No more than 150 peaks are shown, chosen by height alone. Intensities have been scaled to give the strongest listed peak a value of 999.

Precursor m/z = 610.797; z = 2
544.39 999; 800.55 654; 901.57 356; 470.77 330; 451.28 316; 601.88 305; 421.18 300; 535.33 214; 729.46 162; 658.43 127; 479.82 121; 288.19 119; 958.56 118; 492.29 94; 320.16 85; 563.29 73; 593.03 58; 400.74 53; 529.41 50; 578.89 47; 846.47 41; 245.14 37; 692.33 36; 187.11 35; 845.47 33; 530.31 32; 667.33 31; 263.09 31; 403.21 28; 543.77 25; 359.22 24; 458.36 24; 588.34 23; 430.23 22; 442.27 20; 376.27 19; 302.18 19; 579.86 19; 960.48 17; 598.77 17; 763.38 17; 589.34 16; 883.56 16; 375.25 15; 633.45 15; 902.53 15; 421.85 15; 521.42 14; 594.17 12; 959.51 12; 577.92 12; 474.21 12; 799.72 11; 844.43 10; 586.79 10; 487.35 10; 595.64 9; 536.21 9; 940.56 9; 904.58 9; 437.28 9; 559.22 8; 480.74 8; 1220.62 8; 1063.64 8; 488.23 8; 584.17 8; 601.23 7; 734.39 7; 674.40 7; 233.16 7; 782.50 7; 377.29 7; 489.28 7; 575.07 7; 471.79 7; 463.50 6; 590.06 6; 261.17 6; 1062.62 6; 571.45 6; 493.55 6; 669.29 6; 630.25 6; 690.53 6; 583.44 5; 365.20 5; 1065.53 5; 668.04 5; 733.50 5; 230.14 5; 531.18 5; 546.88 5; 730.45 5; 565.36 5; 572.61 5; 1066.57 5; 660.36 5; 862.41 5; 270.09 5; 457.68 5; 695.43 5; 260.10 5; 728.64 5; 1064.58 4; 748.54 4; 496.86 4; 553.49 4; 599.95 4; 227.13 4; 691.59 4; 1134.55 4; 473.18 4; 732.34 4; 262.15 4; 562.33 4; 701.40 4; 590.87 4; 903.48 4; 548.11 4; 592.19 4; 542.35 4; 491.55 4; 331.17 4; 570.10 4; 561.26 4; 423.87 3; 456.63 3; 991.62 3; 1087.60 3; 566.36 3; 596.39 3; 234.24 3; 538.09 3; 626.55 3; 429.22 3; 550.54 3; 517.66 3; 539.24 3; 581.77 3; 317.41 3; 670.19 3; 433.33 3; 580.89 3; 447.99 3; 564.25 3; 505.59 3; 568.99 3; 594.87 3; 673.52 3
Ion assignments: 245.14 y2-H2O+ | 263.09 y2+ | 320.16 y3+ | 359.22 b1+ | 403.21 y4-H2O+ | 421.18 y4+ | 430.23 a2+ | 458.36 b2+ | 492.29 y5+ | 529.41 b3+ | 563.29 y6+ | 564.25 y6+ isotope | 601.88 prec-H2O++ | 658.43 b4+ | 692.33 y7+ | 729.46 b5+ | 730.45 b5+ isotope | 800.55 b6+ | 901.57 b7+ | 902.53 b7+ isotope | 958.56 b8+ | 959.51 b8+ isotope
Candidate peptides:
1. (+229.16)-EVAEAATGED: near certain, 99%
Bonds covered: 8 of 9; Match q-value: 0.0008; Protein: Synaptic vesicle membrane protein VAT-1 homolog (VAT1, Q99536); Specificity: one end was not made by the enzyme

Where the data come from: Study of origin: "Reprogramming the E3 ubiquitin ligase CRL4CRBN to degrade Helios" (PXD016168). The origin of the sample is Homo sapiens. Experimental condition: run type: fraction series; strain: Jurkat; material: cells; health: T-cell acute lymphoblastic leukemia cell line; time: 4 hours; tmt channels: vehicle (DMSO) x3, ALV1 1 µM, ALV2 1 µM; fraction: 23. Proteins were cut into peptides with trypsin. Fragmentation: CID; instrument: Orbitrap Fusion Lumos. Fragment tolerance: 0.5 m/z.